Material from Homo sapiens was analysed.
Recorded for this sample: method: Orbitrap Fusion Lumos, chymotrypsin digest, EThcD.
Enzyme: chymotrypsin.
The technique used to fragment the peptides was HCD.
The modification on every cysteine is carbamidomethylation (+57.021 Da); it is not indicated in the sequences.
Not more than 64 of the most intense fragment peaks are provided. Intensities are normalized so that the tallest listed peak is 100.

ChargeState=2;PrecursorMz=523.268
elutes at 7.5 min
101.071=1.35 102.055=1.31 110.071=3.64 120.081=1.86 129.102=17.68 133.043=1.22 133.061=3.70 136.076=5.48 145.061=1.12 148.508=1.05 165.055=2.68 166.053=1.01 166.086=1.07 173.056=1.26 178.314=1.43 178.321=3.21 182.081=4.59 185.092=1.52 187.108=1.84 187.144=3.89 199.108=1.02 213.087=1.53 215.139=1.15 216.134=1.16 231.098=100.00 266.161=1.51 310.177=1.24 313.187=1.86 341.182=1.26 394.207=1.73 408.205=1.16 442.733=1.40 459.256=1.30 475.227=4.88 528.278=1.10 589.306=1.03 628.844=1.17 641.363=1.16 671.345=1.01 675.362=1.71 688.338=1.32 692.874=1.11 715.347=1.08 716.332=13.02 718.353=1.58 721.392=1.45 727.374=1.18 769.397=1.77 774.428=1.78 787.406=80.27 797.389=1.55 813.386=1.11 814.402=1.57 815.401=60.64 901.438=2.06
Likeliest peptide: KVDNALQSGN - 55%
Neutral mass: 1044.521 Da
Ion assignments: {"y1": 133.061, "b5": 528.278, "b6": 641.363, "y2-NH3": 173.056, "imm. Q": 101.071}